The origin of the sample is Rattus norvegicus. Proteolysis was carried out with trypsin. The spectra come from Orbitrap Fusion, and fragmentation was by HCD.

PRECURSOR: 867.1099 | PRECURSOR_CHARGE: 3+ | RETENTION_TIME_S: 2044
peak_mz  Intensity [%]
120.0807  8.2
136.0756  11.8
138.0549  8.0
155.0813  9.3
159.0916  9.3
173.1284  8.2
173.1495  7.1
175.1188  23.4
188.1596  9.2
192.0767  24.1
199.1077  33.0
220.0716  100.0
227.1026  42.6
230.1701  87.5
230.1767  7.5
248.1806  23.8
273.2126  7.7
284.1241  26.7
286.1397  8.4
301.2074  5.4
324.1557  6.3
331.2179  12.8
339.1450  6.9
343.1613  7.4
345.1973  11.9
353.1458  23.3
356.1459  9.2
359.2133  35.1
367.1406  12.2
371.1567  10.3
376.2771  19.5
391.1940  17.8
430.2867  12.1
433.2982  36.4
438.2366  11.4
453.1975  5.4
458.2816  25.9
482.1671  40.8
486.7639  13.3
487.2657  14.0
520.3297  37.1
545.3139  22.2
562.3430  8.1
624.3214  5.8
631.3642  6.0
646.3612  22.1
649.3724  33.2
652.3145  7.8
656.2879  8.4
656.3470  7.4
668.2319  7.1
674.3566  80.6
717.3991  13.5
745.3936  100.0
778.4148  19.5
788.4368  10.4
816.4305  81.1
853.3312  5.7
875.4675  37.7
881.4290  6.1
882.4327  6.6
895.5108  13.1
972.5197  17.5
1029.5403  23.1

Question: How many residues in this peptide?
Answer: 22 amino acid residues.

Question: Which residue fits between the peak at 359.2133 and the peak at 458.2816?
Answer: Peak-to-peak difference 99.0683; matches valine (V), residue mass 99.0684.

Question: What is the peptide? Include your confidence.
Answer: [TMT6plex]-EVSEAAPEGSLGDVGPPEESGK[TMT6plex]
Probability correct: 99%

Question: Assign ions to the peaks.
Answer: 155.08 (int GP); 199.11 (int PE-CO); 227.10 (int PE); 230.17 (tag ion); 284.12 (int PEG); 286.14 (int LGD); 324.16 (int PPE); 331.22 (a1); 356.15 (int PEE); 359.21 (b1); 371.16 (int PEGS); 376.28 (y1); 430.29 (a2); 433.30 (y2); 438.24 (y6++); 453.20 (int PPEE); 458.28 (b2); 486.76 (y7++); 487.27 (y7++ isotope); 520.33 (y3); 545.31 (b3); 631.36 (y4-H2O); 646.36 (a4); 649.37 (y4); 656.35 (b4-H2O); 674.36 (b4); 717.40 (a5); 745.39 (b5); 778.41 (y5); 788.44 (a6); 816.43 (b6); 875.47 (y6); 972.52 (y7); 1029.54 (y8)

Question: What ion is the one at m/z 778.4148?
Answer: m/z 778.4148 is labelled y5, which refers to the last 5 residues (EESGK), charge 1+.